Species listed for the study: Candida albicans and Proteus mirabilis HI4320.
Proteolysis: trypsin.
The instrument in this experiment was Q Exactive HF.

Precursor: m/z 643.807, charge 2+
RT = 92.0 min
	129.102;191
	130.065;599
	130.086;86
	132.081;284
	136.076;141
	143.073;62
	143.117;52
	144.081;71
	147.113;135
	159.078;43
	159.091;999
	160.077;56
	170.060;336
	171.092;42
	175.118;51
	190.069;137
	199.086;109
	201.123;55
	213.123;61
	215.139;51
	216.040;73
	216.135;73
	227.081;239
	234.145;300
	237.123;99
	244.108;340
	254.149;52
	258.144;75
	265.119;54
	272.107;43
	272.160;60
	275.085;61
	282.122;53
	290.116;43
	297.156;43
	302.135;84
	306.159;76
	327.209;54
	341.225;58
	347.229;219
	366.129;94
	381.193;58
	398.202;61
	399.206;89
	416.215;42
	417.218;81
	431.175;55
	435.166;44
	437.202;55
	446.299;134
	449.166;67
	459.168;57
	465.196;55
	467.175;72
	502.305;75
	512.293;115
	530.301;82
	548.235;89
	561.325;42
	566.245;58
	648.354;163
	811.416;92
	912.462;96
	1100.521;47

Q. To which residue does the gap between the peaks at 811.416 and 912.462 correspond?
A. Delta = 101.046; match: threonine (T) (residue mass 101.048).

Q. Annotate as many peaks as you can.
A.
y1+ +K: 147.113
y2+ +S: 234.145
y3+ +L: 347.229
y4+ +V: 446.299
y5+ +D: 561.325
y6+ +S: 648.354
y7+ +Y: 811.416
y8+ +T: 912.462
y10+ +GM: 1100.521
b2+ +WG: 244.108
y1-H2O+: 129.102
y1-NH3+: 130.086
y2-H2O+: 216.135
y5-H2O++: 272.160
int. GMT-H2O: 272.107
int. GMT: 290.116
int. SDV: 302.135
int. YSD: 366.129
int. YSDV: 465.196
int. TYSD: 467.175
immonium Y: 136.076
immonium W: 159.091

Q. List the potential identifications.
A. WGMTYSDVLSK [99%]

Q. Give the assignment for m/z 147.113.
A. m/z 147.113 is identified as y1+, representing the last residue (K), charge 1+.

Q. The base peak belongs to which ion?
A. The peak at m/z 159.091 is the ion immonium W, which here means the immonium ion of tryptophan.